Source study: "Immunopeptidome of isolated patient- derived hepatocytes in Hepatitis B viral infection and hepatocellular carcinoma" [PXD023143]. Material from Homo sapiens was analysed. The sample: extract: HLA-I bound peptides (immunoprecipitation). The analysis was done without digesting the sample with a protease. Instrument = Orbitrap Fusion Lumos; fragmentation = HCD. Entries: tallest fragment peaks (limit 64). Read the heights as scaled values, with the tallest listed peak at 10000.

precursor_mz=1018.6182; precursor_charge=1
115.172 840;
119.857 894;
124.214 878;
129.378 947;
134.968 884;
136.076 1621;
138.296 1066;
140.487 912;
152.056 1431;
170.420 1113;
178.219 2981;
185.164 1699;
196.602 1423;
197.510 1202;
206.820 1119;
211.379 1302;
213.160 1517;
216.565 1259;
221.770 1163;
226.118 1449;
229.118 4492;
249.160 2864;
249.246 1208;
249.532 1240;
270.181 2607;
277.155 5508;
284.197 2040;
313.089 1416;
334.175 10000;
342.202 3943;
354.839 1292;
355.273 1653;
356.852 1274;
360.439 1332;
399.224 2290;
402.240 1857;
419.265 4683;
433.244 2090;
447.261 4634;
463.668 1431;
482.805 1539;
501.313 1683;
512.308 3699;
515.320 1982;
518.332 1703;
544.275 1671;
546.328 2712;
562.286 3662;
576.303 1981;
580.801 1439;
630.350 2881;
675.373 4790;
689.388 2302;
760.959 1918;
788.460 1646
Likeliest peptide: YLGIVELLV (very high, 98%)
Modifications: none; Calculated monoisotopic mass: 1017.6110 Da; Precursor mass error: -0.1 ppm; Intensity explained: 44%; Species: Homo sapiens; Residues whose order the peaks leave open: Y1-L2, L8-V9
Assignments: 136.076 [imm(Y)]; 213.160 [y2-H2O]; 249.160 [a2]; 270.181 [internal GIV]; 277.155 [b2]; 284.197 [internal LGI]; 334.175 [b3]; 342.202 [internal IVE]; 399.224 [internal GIVE]; 419.265 [a4]; 447.261 [b4]; 518.332 [a5]; 546.328 [b5]; 675.373 [b6]; 788.460 [b7]